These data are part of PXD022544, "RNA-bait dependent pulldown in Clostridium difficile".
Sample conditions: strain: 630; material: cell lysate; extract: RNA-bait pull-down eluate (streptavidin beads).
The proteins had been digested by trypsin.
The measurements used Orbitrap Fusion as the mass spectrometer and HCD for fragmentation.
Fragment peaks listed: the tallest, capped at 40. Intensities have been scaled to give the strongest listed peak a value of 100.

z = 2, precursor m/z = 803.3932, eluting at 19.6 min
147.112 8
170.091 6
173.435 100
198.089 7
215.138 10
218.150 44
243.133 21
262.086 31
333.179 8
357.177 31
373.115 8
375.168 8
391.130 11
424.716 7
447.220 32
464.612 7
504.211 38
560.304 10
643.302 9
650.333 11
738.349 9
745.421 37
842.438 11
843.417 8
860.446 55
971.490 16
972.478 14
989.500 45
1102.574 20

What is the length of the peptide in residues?
14 residues long.

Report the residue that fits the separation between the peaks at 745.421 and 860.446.
Difference 115.025, in line with asparagine (N) with deamidation (residue mass 115.027).

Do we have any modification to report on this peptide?
Yes, modified as follows: oxidation on M4 and deamidation on N7.

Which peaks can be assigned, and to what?
y1 = 147.11 | y2 = 218.15 | y3 = 333.18 | y4 = 447.22 | y5 = 560.30 | y7 = 745.42 | y8 = 860.45 | y9 = 989.50 | y10 = 1102.57 | b2 = 243.13 | b3 = 357.18 | b4 = 504.21 | y8-H2O = 842.44 | y8-NH3 = 843.42 | y9-H2O = 971.49 | a2 = 215.14 | NM[+15.9949] internal = 262.09 | ENM[+15.9949]-H2O internal = 373.12 | NM[+15.9949]I internal = 375.17 | ENM[+15.9949] internal = 391.13

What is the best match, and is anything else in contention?
IENM[+15.9949]IEN[+0.9840]GKINDAK
Confidence: 98%

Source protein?
Glycosyltransferase (CD630_02400, Q18CX6), residues 639 to 652.

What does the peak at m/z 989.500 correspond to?
m/z 989.500: y9, the last 9 residues (ENGKINDAK), charge 1+.

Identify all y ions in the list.
y1, y2, y3, y4, y5, y7, y8, y9 and y10.

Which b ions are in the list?
b2, b3 and b4.